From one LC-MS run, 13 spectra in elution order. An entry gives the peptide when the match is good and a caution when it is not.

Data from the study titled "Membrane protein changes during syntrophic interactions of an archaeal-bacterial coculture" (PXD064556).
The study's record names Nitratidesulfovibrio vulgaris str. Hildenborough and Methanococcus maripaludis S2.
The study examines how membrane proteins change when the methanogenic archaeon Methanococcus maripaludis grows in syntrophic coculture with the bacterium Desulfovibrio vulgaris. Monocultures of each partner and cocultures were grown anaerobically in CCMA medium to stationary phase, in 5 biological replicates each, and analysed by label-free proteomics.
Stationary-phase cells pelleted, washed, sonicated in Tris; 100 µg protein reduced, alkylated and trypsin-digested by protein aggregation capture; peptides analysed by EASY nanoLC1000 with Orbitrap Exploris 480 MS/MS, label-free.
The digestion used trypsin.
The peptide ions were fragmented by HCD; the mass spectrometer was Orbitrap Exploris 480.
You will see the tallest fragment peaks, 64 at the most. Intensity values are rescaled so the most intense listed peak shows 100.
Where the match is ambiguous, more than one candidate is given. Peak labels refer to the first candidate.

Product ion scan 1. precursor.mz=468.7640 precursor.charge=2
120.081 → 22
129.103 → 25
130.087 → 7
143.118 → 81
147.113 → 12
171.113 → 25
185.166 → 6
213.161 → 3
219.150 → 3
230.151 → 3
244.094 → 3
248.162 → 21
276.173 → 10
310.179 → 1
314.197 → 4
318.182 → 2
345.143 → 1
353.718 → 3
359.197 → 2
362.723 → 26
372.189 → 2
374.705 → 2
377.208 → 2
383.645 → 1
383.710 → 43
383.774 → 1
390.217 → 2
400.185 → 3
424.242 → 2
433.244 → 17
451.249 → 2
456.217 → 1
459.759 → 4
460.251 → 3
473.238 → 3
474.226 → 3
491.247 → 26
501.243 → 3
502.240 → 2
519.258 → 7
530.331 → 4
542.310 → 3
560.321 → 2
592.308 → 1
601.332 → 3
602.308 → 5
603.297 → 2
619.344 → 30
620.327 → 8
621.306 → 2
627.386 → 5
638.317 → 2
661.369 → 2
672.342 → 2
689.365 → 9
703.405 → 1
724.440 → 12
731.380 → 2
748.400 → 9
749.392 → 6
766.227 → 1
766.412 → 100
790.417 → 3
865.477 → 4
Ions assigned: 147.113: y1 | 248.162: y2 | 377.208: y3 | 491.247: y4 | 619.344: y5 | 310.179: y5(2+) | 766.412: y6 | 383.710: y6(2+) | 865.477: y7 | 433.244: y7(2+) | 171.113: b2 | 318.182: b3 | 560.321: b5 | 689.365: b6 | 790.417: b7 | 129.103: y1-H2O | 130.087: y1-NH3 | 230.151: y2-H2O | 359.197: y3-H2O | 473.238: y4-H2O | 474.226: y4-NH3 | 601.332: y5-H2O | 748.400: y6-H2O | 749.392: y6-NH3 | 374.705: y6-H2O(2+) | 424.242: y7-H2O(2+) | 542.310: b5-H2O | 672.342: b6-NH3 | 143.118: a2 | 661.369: a6 | 459.759: precursor-H2O(2+) | 460.251: precursor-NH3(2+) | 244.094: int NE | 276.173: int FK | 345.143: int NET | 372.189: int KNE | 390.217: int FKN | 519.258: int FKNE | 120.081: imm F
Top candidate: AVFKNETK [99%]
Calculated monoisotopic mass: 935.5076 Da
Protein match: Conserved hypothetical archaeal protein (MMP1646, Q6LWR1)
Order taken from the database: none

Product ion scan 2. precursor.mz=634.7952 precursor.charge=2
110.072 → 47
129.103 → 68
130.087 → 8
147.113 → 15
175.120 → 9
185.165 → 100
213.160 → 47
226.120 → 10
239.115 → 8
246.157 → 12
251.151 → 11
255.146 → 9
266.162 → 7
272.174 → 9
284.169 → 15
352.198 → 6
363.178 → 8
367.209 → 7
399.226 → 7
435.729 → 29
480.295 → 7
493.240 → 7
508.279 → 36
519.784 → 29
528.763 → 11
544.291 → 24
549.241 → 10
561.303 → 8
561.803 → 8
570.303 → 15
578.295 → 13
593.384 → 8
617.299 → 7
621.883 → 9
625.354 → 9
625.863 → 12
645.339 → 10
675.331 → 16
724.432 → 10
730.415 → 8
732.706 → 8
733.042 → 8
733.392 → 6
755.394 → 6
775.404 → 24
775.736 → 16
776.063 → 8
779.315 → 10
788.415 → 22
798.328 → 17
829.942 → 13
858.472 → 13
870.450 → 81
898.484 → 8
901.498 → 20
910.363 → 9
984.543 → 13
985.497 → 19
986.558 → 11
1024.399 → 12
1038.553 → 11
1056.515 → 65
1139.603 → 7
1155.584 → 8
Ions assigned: 147.113: y1 | 798.328: y7 | 130.087: y1-NH3 | 129.103: a2
Top candidate: VGTNVNDDSYGK [60%]
Apparently also in the isolation window: KTHLIMPYHK [z=2] - 284.169: y2 | 367.209: b3 | 480.295: b4 | 544.291: y4 | 675.331: y5 | 788.415: y6 | 901.498: y7 | 1038.553: y8 | 1139.603: y9

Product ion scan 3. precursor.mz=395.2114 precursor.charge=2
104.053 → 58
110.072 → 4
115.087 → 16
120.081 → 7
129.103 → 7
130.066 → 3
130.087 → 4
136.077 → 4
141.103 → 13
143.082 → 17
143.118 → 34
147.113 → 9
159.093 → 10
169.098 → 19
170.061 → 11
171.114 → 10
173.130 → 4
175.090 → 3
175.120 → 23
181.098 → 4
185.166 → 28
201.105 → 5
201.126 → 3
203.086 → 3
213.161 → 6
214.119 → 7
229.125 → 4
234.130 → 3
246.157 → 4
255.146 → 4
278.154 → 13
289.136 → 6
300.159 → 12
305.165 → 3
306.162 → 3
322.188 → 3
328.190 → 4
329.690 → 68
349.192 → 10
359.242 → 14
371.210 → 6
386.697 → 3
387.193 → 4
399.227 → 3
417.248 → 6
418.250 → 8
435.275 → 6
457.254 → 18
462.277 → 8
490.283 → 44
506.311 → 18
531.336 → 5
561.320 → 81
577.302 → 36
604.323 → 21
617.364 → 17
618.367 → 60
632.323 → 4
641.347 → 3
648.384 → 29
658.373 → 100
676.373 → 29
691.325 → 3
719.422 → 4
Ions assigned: 175.120: y1 | 246.157: y2 | 359.242: y3 | 490.283: y4 | 561.320: y5 | 658.373: y6 | 329.690: y6(2+) | 641.347: y6-NH3 | 201.105: a2 | 386.697: precursor-NH3(2+) | 141.103: int PA-CO | 169.098: int PA | 175.090: int AM-CO | 203.086: int AM | 104.053: imm M
Top candidate: MPAMLAR [99%]
Calculated monoisotopic mass: 788.4037 Da
Protein match: Aminotransferase, DegT/DnrJ/EryC1/StrS family (DVU_0336, Q72F78)
Order taken from the database: none
Apparently also in the isolation window: AAAAAIFR [z=2] - 143.082: b2 | 214.119: b3 | 322.188: y2 | 435.275: y3 | 506.311: y4 | 648.384: y6 | 719.422: y7

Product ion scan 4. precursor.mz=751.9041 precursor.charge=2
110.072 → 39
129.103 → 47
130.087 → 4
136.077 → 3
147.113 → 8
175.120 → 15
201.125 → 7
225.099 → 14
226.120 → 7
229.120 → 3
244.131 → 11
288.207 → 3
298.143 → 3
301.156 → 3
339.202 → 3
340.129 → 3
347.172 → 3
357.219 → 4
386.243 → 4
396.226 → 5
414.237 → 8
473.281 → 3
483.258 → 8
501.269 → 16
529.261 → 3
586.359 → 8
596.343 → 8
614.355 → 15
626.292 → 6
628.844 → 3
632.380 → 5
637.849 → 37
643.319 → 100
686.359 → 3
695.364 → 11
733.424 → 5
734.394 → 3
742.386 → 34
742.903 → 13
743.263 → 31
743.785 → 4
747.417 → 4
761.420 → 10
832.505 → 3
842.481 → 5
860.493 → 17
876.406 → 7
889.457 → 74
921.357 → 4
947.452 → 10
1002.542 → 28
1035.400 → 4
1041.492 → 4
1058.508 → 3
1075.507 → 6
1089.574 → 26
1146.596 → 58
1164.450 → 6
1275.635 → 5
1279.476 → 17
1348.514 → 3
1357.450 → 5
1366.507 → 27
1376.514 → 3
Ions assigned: 175.120: y1 | 347.172: y3 | 643.319: y6 | 742.386: y7 | 889.457: y8 | 1002.542: y9 | 1089.574: y10 | 1146.596: y11 | 637.849: y12(2+) | 695.364: y13(2+) | 229.120: b2 | 357.219: b3 | 414.237: b4 | 501.269: b5 | 614.355: b6 | 761.420: b7 | 860.493: b8 | 626.292: y6-NH3 | 628.844: y12-H2O(2+) | 686.359: y13-H2O(2+) | 339.202: b3-H2O | 396.226: b4-H2O | 483.258: b5-H2O | 596.343: b6-H2O | 842.481: b8-H2O | 201.125: a2 | 386.243: a4 | 586.359: a6 | 733.424: a7 | 742.903: precursor-H2O(2+) | 244.131: int DK
Top candidate: LDKGSIFVPAQGDR [99%]
Calculated monoisotopic mass: 1501.7889 Da
Protein match: Oxidoreductase, FAD/iron-sulfur cluster-binding domain protein (DVU_3071, Q726N5)
Order taken from the database: P9-Q11, G12-D13

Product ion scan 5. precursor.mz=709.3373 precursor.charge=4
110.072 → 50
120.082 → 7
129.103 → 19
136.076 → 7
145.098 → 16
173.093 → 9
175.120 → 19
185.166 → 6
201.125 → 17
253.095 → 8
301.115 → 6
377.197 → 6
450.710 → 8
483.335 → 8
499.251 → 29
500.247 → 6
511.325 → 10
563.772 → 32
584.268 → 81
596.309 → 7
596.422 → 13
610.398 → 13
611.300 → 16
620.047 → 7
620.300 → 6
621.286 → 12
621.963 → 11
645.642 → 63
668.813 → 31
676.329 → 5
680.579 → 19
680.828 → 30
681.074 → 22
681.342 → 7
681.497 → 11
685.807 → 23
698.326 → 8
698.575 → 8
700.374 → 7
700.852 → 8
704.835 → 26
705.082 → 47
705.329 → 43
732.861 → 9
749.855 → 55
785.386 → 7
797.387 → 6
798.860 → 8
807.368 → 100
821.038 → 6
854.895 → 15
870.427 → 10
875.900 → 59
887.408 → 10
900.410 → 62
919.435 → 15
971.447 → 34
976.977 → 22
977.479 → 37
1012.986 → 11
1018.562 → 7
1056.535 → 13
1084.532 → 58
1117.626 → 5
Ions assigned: 175.120: y1 | 377.197: y3 | 499.251: y8(2+) | 563.772: y9(2+) | 621.286: y10(2+) | 685.807: y11(2+) | 749.855: y12(2+) | 807.368: y13(2+) | 875.900: y14(2+) | 584.268: y14(3+) | 621.963: y15(3+) | 645.642: y16(3+) | 620.047: y21(4+) | 680.579: y23(4+) | 785.386: b7 | 900.410: b8 | 450.710: b8(2+) | 971.447: b9 | 1084.532: b10 | 611.300: b11(2+) | 668.813: b12(2+) | 732.861: b13(2+) | 797.387: b14(2+) | 854.895: b15(2+) | 887.408: b23(3+) | 798.860: y13-NH3(2+) | 201.125: a2 | 1056.535: a10 | 704.835: precursor-H2O(4+) | 705.082: precursor-NH3(4+) | 145.098: int TA-CO | 173.093: int TA | 253.095: int HD | 110.072: imm H | 136.076: imm Y | 620.300: y21(4+) isotope | 680.828: y23(4+) isotope | 681.074: y23(4+) 2nd isotope | 705.329: precursor-NH3(4+) isotope
Top candidate: DIEREAADALHDKEDETAYREAMR [99%]
Calculated monoisotopic mass: 2833.2937 Da
Protein match: Uncharacterized protein (DVU_1980, Q72AL2)
Order taken from the database: I2-E3, R4-A7, T17-E21, A22-M23

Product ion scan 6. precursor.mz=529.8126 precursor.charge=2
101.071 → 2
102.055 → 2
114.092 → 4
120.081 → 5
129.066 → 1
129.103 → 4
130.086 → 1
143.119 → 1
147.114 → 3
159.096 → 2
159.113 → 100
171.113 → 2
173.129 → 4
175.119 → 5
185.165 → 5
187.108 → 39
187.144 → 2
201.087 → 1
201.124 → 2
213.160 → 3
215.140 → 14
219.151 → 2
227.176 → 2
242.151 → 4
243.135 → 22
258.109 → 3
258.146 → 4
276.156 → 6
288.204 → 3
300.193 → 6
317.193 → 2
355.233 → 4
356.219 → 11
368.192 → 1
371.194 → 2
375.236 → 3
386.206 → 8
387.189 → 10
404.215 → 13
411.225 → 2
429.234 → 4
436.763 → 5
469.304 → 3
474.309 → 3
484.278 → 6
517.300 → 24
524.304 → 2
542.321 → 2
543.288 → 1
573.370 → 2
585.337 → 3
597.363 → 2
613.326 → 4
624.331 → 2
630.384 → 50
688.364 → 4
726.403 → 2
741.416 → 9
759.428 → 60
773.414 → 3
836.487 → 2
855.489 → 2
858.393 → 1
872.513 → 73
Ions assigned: 147.114: y1 | 276.156: y2 | 404.215: y3 | 517.300: y4 | 630.384: y5 | 759.428: y6 | 872.513: y7 | 436.763: y7(2+) | 187.108: b2 | 300.193: b3 | 429.234: b4 | 542.321: b5 | 129.103: y1-H2O | 130.086: y1-NH3 | 258.146: y2-H2O | 386.206: y3-H2O | 387.189: y3-NH3 | 741.416: y6-H2O | 855.489: y7-NH3 | 411.225: b4-H2O | 524.304: b5-H2O | 159.113: a2 | 185.165: int VI-CO | 213.160: int VI | 215.140: int IE-CO | 227.176: int LL | 242.151: int LQ | 243.135: int IE | 258.109: int QE | 355.233: int LLQ | 356.219: int IEL | 371.194: int LQE | 469.304: int IELL | 484.278: int ELLQ | 101.071: imm Q | 102.055: imm E
Top candidate: SVIELLQEK [99%]
Calculated monoisotopic mass: 1057.6019 Da
Protein match: Hydrogenase, iron-sulfur cluster-binding subunit, putative (DVU_2401, Q729F0)
Order taken from the database: S1-V2

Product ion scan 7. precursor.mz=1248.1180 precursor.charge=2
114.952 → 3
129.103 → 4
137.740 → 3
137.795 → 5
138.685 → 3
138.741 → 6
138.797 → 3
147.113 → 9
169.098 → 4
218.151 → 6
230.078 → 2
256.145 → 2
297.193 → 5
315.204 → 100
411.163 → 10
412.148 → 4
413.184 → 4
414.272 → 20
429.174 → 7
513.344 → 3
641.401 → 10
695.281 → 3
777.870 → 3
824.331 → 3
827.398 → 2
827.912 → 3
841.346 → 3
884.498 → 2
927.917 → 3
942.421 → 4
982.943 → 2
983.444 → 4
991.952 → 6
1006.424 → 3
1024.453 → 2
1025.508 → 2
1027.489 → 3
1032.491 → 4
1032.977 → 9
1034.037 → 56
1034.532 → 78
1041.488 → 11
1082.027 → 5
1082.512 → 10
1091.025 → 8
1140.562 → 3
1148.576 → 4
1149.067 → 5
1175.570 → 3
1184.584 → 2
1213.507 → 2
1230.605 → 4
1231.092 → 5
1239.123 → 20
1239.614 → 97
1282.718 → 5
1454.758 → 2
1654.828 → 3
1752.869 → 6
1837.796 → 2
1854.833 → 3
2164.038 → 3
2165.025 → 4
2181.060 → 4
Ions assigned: 147.113: y1 | 218.151: y2 | 315.204: y3 | 414.272: y4 | 513.344: y5 | 641.401: y6 | 884.498: y8 | 1282.718: y11 | 1454.758: y13 | 1034.037: y18(2+) | 1148.576: y21(2+) | 429.174: b5 | 841.346: b8 | 1213.507: b12 | 1854.833: b17 | 927.917: b17(2+) | 991.952: b18(2+) | 1041.488: b19(2+) | 2181.060: b20 | 1091.025: b20(2+) | 129.103: y1-H2O | 297.193: y3-H2O | 1025.508: y18-NH3(2+) | 2164.038: y19-H2O | 2165.025: y19-NH3 | 1175.570: y22-NH3(2+) | 411.163: b5-H2O | 412.148: b5-NH3 | 695.281: b7-NH3 | 824.331: b8-NH3 | 1024.453: b10-NH3 | 1837.796: b17-NH3 | 982.943: b18-H2O(2+) | 983.444: b18-NH3(2+) | 1032.491: b19-H2O(2+) | 1032.977: b19-NH3(2+) | 1082.027: b20-H2O(2+) | 1082.512: b20-NH3(2+) | 1239.123: precursor-H2O(2+) | 1239.614: precursor-NH3(2+) | 169.098: int PA | 230.078: int GGD | 413.184: int PWE | 1034.532: y18(2+) isotope
Top candidate: QAGGDPWETVGDRLEQDQVVPAK [99%]
Calculated monoisotopic mass: 2494.2088 Da
Protein match: Ribosomal protein S1, putative (DVU_1469, Q72C15)
Order taken from the database: Q1-A2, G3-D5, P6-E8, T9-V10, G11-D12, R13-E15, Q16-D17

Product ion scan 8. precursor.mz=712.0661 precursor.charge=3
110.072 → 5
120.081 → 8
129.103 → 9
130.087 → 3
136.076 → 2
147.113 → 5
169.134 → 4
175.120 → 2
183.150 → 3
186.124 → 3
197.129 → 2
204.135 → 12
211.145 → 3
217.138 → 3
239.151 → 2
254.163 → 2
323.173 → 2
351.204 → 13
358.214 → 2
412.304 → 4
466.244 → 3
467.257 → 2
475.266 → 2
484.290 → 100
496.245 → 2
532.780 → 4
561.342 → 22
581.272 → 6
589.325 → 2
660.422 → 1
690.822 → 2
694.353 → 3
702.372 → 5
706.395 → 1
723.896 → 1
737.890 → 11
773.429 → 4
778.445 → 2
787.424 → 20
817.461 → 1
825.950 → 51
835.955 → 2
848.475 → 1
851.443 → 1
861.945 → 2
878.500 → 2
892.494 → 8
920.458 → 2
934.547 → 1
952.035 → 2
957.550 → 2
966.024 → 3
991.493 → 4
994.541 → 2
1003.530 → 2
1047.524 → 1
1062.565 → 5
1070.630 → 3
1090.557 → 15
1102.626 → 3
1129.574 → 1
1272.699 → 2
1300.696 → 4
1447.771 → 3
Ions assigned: 147.113: y1 | 204.135: y2 | 351.204: y3 | 561.342: y5 | 957.550: y9 | 1070.630: y10 | 1300.696: y12 | 825.950: y15(2+) | 484.290: b4 | 475.266: b8(2+) | 532.780: b9(2+) | 589.325: b10(2+) | 702.372: b12(2+) | 737.890: b13(2+) | 787.424: b14(2+) | 835.955: b15(2+) | 892.494: b16(2+) | 966.024: b17(2+) | 994.541: b18(2+) | 129.103: y1-H2O | 130.087: y1-NH3 | 186.124: y2-H2O | 239.151: b2-NH3 | 1047.524: b9-NH3 | 706.395: precursor-NH3(3+) | 169.134: int VP-CO | 183.150: int LP-CO | 197.129: int VP | 211.145: int LP | 254.163: int PR | 358.214: int PLF | 466.244: int DPRP | 581.272: int PRPDD | 694.353: int PRPDDL | 120.081: imm F
Top candidate: VRLDPRPDDLPEAVPLFGK [99%]
Calculated monoisotopic mass: 2133.1582 Da
Protein match: Molybdopterin molybdenumtransferase (DVU_0951, Q72DH8)
Order taken from the database: V1-D4, P5-P7, P11-E12

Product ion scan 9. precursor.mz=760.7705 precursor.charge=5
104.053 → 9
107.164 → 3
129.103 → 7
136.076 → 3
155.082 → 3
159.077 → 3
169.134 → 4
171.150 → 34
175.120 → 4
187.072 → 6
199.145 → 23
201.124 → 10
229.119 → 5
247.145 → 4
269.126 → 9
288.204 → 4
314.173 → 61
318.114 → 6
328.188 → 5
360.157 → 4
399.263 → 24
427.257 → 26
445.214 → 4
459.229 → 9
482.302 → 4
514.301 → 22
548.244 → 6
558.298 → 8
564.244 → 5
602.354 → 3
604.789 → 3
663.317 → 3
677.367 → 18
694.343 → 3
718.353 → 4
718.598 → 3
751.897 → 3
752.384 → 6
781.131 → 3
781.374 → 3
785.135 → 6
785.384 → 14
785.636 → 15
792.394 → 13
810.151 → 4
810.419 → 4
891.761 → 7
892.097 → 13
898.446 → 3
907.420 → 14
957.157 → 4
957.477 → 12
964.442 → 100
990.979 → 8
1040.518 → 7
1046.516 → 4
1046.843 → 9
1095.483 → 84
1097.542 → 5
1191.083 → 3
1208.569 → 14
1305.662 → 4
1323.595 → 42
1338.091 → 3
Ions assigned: 602.354: y5 | 694.343: y12(2+) | 990.979: y17(2+) | 1040.518: y18(2+) | 1191.083: y21(2+) | 891.761: y23(3+) | 1046.516: y28(3+) | 187.072: b2 | 318.114: b3 | 663.317: b6 | 129.103: y1-H2O | 159.077: a2 | 104.053: imm M | 136.076: imm Y | 892.097: y23(3+) isotope | 1046.843: y28(3+) isotope
Top candidate: GEMFVVPGNPVYEGMIVGEHNRDNDIDVNPTKEK [90%]
Calculated monoisotopic mass: 3798.7982 Da
Protein match: Large ribosomal subunit assembly factor BipA (typA, Q729W6)
Order taken from the database: G1-E2, F4-V6, P7-V11, Y12-E13, G14-I16, G18-R22, D23-N29, P30-K34
Apparently also in the isolation window: VVDIMGDDYPELR [z=2] - 175.120: y1 | 199.145: b2 | 288.204: y2 | 314.173: b3 | 427.257: b4 | 514.301: y4 | 558.298: b5 | 677.367: y5 | 792.394: y6 | 907.420: y7 | 964.442: y8 | 1095.483: y9 | 1208.569: y10 | 1323.595: y11

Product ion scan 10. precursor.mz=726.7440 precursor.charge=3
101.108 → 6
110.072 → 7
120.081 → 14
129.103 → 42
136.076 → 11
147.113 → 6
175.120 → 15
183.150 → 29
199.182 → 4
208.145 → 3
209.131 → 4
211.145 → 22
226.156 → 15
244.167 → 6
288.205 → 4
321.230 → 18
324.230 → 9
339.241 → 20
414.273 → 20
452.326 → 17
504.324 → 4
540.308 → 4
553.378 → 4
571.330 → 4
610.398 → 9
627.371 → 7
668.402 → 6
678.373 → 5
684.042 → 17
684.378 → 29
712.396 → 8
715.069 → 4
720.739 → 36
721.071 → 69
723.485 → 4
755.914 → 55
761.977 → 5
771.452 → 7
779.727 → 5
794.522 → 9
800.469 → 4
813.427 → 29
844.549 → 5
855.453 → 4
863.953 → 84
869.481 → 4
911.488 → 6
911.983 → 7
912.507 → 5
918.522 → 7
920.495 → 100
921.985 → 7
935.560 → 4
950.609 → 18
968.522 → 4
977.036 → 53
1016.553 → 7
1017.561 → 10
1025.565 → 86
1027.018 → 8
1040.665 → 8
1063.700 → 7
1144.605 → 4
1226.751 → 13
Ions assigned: 175.120: y1 | 712.396: y13(2+) | 755.914: y14(2+) | 813.427: y15(2+) | 863.953: y16(2+) | 920.495: y17(2+) | 977.036: y18(2+) | 1025.565: y19(2+) | 684.042: y19(3+) | 226.156: b2 | 339.241: b3 | 452.326: b4 | 553.378: b5 | 668.402: b6 | 869.481: b9 | 1016.553: b10 | 1144.605: b11 | 571.330: y5-NH3 | 771.452: y7-NH3 | 918.522: y8-NH3 | 911.488: y17-H2O(2+) | 911.983: y17-NH3(2+) | 968.522: y18-NH3(2+) | 208.145: b2-H2O | 209.131: b2-NH3 | 321.230: b3-H2O | 101.108: a1 | 720.739: precursor-H2O(3+) | 721.071: precursor-NH3(3+) | 183.150: int PI-CO | 211.145: int PI | 324.230: int PIL | 540.308: int PILTD | 120.081: imm F | 684.378: y19(3+) isotope
Top candidate: KPILTDSGGFQVFSLSGLRR [99%]
Calculated monoisotopic mass: 2177.1957 Da
Protein match: Queuine tRNA-ribosyltransferase (tgt, Q72E53)
Order taken from the database: V12-R19
Apparently also in the isolation window: KVYLGVALPVPGLK [z=2] - 147.113: y1 | 414.273: y4 | 504.324: b4 | 610.398: y6 | 723.485: y7 | 794.522: y8 | 950.609: y10 | 1063.700: y11 | 1226.751: y12

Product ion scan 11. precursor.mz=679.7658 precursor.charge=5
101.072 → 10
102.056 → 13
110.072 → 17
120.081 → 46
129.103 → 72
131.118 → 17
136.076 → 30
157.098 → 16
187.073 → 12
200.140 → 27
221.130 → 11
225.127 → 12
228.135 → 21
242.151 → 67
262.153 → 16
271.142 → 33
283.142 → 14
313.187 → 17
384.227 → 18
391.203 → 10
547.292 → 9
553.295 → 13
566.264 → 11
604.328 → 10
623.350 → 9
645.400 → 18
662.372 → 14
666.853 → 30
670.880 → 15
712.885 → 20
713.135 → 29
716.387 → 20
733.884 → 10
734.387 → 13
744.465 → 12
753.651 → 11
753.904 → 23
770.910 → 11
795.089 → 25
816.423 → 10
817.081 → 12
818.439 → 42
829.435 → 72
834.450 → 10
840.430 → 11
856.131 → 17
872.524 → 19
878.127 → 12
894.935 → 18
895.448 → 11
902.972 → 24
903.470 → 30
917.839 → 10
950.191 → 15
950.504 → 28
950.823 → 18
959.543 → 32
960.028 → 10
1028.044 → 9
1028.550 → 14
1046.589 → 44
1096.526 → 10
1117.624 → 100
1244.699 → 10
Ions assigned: 666.853: y11(2+) | 716.387: y12(2+) | 553.295: y14(3+) | 902.972: y15(2+) | 1028.044: y17(2+) | 818.439: y21(3+) | 856.131: y22(3+) | 157.098: b2 | 271.142: b3 | 384.227: b4 | 547.292: b5 | 829.435: b8 | 950.504: y16-H2O(2+) | 129.103: a2 | 283.142: int PGQ | 313.187: int QIA | 391.203: int NIY | 101.072: imm Q | 102.056: imm E | 110.072: imm H | 120.081: imm F | 136.076: imm Y | 903.470: y15(2+) isotope | 1028.550: y17(2+) isotope
Top candidate: GVNIYPGQIADVLHLFPEVGSEYHIELTRK [90%]
Calculated monoisotopic mass: 3393.7721 Da
Protein match: Phenylacetate-coenzyme A ligase (paaK-1, Q72ES9)
Order taken from the database: G1-V2, P6-Q8, A10-L13, H14-L15, P17-E18, G20-K30

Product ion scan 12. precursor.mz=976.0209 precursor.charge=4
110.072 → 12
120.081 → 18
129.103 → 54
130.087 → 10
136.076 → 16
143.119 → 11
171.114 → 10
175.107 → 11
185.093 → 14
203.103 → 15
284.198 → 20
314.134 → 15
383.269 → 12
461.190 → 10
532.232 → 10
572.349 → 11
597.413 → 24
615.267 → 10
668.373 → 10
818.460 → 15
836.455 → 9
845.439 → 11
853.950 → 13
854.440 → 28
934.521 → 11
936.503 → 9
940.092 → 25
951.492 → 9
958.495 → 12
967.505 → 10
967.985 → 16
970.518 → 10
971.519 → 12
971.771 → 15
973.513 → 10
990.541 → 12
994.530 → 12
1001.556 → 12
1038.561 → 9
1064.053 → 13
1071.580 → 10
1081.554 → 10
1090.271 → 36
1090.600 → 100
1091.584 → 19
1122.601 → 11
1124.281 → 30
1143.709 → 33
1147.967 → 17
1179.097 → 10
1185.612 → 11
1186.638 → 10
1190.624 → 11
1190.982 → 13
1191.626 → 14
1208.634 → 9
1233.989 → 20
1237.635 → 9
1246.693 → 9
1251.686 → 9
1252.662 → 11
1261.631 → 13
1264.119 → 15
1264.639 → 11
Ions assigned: 597.413: y5 | 1143.709: y10 | 572.349: y10(2+) | 940.092: y17(2+) | 1251.686: y22(2+) | 1090.271: y29(3+) | 1190.624: y32(3+) | 203.103: b2 | 461.190: b4 | 532.232: b5 | 185.093: b2-H2O | 314.134: b3-H2O | 615.267: b6-H2O | 175.107: a2 | 971.519: precursor-H2O(4+) | 971.771: precursor-NH3(4+) | 120.081: imm F | 136.076: imm Y | 1090.600: y29(3+) isotope
Top candidate: TTEEATPEEIAKVMDDFDPLKGLNLPSYAKPIVLR [90%]
Calculated monoisotopic mass: 3900.0231 Da
Protein match: Aspartate-semialdehyde dehydrogenase (asd, Q6LXG0)
Order taken from the database: P7-V13, M14-D18, P19-L25, P26-K30, P31-R35

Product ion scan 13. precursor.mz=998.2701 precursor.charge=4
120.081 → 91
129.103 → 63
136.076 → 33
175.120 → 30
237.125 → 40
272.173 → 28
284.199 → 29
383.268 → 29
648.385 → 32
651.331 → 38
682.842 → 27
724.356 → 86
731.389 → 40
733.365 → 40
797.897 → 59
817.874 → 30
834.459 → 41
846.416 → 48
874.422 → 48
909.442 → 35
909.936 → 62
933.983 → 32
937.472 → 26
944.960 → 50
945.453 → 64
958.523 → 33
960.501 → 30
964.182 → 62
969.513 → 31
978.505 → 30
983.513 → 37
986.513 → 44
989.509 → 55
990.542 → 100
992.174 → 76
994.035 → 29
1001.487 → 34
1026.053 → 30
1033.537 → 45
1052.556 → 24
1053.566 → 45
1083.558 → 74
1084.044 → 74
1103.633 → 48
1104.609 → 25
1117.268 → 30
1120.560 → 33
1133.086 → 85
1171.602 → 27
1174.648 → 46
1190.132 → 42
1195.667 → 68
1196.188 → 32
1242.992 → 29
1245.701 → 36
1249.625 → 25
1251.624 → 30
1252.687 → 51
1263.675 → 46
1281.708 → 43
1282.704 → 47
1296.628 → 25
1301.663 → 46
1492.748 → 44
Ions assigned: 175.120: y1 | 272.173: y2 | 731.389: y6 | 846.416: y7 | 1301.663: y12 | 651.331: y12(2+) | 933.983: y18(2+) | 969.513: y19(2+) | 1026.053: y20(2+) | 1083.558: y21(2+) | 1133.086: y22(2+) | 682.842: b12(2+) | 733.365: b13(2+) | 960.501: y19-H2O(2+) | 724.356: b13-H2O(2+) | 797.897: b14-H2O(2+) | 237.125: a2 | 120.081: imm F | 136.076: imm Y
Top candidate: TYFDDPKAIEALTFLVDLAGKHGVSPSGTIDWATTPR [90%]
Calculated monoisotopic mass: 3989.0211 Da
Protein match: ABC transporter, periplasmic substrate-binding protein (DVU_3162, Q725I7)
Order taken from the database: T1-L12, F14-L15, G20-S25, P26-I30, W32-T35